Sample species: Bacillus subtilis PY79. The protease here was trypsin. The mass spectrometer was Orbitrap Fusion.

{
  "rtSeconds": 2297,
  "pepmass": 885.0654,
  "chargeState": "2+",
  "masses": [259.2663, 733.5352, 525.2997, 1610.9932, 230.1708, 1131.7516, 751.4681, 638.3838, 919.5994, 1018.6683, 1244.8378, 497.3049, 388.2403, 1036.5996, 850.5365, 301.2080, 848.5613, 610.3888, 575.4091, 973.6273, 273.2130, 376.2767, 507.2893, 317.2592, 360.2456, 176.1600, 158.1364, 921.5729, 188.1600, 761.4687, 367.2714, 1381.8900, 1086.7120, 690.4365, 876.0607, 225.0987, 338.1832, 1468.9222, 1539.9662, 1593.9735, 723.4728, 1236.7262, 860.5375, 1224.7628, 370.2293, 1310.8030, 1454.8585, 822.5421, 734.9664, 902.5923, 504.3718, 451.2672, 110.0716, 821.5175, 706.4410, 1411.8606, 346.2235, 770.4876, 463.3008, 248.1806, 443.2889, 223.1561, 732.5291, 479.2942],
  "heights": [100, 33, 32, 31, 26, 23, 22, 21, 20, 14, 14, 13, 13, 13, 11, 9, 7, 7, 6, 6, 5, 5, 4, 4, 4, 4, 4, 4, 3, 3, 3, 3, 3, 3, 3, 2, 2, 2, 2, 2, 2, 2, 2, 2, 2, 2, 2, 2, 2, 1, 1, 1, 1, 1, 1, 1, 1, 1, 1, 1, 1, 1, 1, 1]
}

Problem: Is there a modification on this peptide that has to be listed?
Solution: Yes, as follows: a TMT 6/10/11-plex tag on the N-terminus, a TMT 6/10/11-plex tag on K9 and a TMT 6/10/11-plex tag on K10.

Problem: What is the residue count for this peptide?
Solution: 10 residues.

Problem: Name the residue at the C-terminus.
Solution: The residue is lysine (K).

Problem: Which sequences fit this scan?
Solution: {"[TMT6plex]-ASHILVADK[TMT6plex]K[TMT6plex]": 0.99}

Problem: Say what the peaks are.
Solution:
733.5352  y2
525.2997  b3
230.1708  cleaved tag
1131.7516  y6
751.4681  b5
638.3838  b4
919.5994  y4
1018.6683  y5
1244.8378  y7
497.3049  a3
388.2403  b2
1036.5996  b8
850.5365  b6
301.2080  b1
848.5613  y3
610.3888  a4
273.2130  a1
376.2767  y1
507.2893  b3-H2O
360.2456  a2
921.5729  b7
1381.8900  y8
876.0607  p-H2O^2
225.0987  int. SH
338.1832  int. SHI
1468.9222  y9
723.4728  a5
370.2293  b2-H2O
822.5421  a6
734.9664  y9^2
451.2672  int. SHIL
110.0716  imm. H
463.3008  int. HILV

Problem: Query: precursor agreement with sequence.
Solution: Theory gives m/z 885.0662; the error is then -1.0 ppm.

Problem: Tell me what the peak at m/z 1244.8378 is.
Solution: The signal at m/z 1244.8378 is annotated y7: the last 7 residues (ILVADKK), charge 1+.

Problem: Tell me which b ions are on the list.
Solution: b1, b2, b3, b4, b5, b6, b7 and b8.